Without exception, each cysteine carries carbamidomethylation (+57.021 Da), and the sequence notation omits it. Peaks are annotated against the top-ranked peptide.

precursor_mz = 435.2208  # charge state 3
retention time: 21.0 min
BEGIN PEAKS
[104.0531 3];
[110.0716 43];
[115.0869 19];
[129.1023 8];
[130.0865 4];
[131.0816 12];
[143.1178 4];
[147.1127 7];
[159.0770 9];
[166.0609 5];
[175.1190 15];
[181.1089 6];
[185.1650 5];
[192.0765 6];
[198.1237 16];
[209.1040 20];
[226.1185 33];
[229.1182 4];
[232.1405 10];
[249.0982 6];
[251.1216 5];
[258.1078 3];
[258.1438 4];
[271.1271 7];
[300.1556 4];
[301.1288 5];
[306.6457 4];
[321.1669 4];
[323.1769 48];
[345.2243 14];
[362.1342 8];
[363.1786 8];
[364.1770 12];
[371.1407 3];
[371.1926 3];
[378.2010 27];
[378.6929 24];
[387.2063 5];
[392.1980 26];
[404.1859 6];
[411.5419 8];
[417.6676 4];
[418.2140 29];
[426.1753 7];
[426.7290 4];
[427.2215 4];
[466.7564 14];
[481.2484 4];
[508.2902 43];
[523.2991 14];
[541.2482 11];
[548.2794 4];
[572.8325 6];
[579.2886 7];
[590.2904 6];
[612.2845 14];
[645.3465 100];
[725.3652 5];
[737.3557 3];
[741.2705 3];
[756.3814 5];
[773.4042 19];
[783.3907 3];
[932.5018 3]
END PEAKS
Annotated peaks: 175.1190: y1; 404.1859: y3; 541.2482: y4; 271.1271: y4^2; 612.2845: y5; 306.6457: y5^2; 725.3652: y6; 548.2794: y10^2; 411.5419: y11^3; 209.1040: b2; 579.2886: b6; 181.1089: a2; 110.0716: H immonium
Proposed peptide: AHLDAAIAHNDR [near certain, 99%]
Mods: none
Molecular formula: C54H86N20O18
Calculated monoisotopic mass: 1302.6429 Da
Error: -1.8 ppm
Explained intensity: 20%
Backbone bonds with an ion: 7 of 11
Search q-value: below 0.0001
From protein: Histidinol-phosphate aminotransferase (hisC, A0ABX6EKD6)
Protein positions: 267-278
Residues the ladder does not order: L3-A6, N10-D11

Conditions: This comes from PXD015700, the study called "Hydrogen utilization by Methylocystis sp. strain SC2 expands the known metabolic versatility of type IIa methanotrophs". Sample source (organism): Methylocystis hydrogenophila. Sample details: strain: SC2; material: cells. Digestion of the proteins employed trypsin. Analysis was carried out on Q Exactive.